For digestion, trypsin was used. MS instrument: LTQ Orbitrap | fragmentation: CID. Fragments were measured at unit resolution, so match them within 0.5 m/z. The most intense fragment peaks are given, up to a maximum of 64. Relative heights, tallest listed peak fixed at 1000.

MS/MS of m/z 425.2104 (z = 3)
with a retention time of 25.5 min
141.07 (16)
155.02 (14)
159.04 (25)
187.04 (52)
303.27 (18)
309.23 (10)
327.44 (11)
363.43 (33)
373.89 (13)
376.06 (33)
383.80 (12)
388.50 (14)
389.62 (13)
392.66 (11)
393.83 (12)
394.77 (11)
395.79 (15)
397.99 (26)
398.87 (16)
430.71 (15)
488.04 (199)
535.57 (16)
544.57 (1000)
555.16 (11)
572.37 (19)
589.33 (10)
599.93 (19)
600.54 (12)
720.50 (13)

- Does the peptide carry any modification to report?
  No, none to report.

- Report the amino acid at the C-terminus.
  Lysine [K].

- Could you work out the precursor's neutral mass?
  Result 1272.609 Da; calc: (m/z − 1.00728) × 3.

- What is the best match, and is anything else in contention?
  GELNNEQGERK
Estimated probability: 99%

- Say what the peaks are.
  y9(2+) (544.57); y8(2+) (488.04); b2 (187.04); y9(3+) (363.43); a2 (159.04)